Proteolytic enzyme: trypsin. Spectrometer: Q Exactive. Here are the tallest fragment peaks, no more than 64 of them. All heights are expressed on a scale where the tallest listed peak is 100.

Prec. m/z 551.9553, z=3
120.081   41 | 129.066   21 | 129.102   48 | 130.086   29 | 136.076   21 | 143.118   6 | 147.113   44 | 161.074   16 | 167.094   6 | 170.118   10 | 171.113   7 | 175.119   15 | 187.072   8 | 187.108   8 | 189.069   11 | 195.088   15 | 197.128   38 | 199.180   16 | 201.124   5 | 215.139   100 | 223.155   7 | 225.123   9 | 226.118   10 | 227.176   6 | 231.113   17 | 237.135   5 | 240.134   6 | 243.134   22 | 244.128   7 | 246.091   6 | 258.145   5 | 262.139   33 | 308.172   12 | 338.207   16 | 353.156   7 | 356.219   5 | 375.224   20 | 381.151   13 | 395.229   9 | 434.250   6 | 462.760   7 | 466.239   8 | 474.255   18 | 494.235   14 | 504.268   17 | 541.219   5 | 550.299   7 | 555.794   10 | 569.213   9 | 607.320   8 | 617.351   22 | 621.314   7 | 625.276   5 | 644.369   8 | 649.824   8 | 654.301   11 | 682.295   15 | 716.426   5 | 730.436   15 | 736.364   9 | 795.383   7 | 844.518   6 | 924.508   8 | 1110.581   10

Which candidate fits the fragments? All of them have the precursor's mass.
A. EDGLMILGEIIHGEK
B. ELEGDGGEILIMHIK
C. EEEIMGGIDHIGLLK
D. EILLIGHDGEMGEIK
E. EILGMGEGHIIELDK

Candidate E.

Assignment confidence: secure, 99%
Annotated peaks: 147.113 -> y1; 262.139 -> y2; 375.224 -> y3; 504.268 -> y4; 617.351 -> y5; 730.436 -> y6; 434.250 -> y7++; 924.508 -> y8; 462.760 -> y8++; 1110.581 -> y10; 555.794 -> y10++; 621.314 -> y11++; 649.824 -> y12++; 243.134 -> b2; 356.219 -> b3; 129.102 -> y1-H2O; 130.086 -> y1-NH3; 244.128 -> y2-H2O; 225.123 -> b2-H2O; 338.207 -> b3-H2O; 395.229 -> b4-H2O; 215.139 -> a2; 143.118 -> internal-LG-CO; 161.074 -> internal-GM-CO; 167.094 -> internal-GH-CO; 171.113 -> internal-LG; 187.072 -> internal-GE; 189.069 -> internal-GM; 195.088 -> internal-GH; 199.180 -> internal-IL-CO; 227.176 -> internal-IL; 246.091 -> internal-GMG; 308.172 -> internal-GHI; 381.151 -> internal-GEGH